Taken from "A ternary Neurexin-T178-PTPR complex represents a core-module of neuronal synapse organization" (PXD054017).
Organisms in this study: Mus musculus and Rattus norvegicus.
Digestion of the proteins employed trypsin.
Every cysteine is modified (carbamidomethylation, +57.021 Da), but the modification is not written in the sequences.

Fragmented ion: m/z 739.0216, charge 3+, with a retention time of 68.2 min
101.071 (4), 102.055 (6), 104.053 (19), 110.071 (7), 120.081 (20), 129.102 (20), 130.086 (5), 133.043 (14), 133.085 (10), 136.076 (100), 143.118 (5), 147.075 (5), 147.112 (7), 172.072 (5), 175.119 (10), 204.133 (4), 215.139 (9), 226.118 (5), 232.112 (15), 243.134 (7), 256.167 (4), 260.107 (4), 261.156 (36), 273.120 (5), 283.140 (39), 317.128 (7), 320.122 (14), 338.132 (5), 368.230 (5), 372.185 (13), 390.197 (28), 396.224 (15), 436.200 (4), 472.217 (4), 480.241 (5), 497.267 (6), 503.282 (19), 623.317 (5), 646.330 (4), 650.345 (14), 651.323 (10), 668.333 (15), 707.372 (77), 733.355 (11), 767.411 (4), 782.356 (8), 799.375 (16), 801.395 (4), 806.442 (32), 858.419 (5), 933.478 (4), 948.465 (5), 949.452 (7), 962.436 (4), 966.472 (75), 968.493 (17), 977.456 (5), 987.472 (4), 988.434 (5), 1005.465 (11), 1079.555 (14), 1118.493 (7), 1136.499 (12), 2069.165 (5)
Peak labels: immonium Y 136.08, y7 707.37, y9 966.47, PGQ internal 283.14, y3 261.16, y8 806.44, y4 390.20, immonium F 120.08, y1-H2O 129.10, y5 503.28, immonium M 104.05, PGQI internal 396.22, CV-CO internal 232.11, b3-H2O 320.12, y6 650.35, immonium C(cam) 133.04, y10 1079.56, y4-H2O 372.19, b11 1136.50, b10 1005.47, b7 733.36, IT internal 215.14, CVG internal 317.13, LE internal 243.13, b11-H2O 1118.49, y1 147.11, y9-NH3 949.45, immonium E 102.06, TGN internal 273.12, y9-H2O 948.47, b10-NH3 988.43, GN internal 172.07, a2 147.08, b3 338.13, y1-NH3 130.09, b10-H2O 987.47, immonium Q 101.07, CV internal 260.11, y2 204.13
Putative peptide: SSYPGQITGNMICVGFLEGGK
Conf.: 99%
Modified residues: only the fixed ones
Chemical formula: C96H151N25O31S2
Bonds covered: 13 of 20
Species: Sus scrofa
Observed mass: 2214.043 Da
Residues whose order the peaks leave open: S1-Y3, P4-I7, T8-N10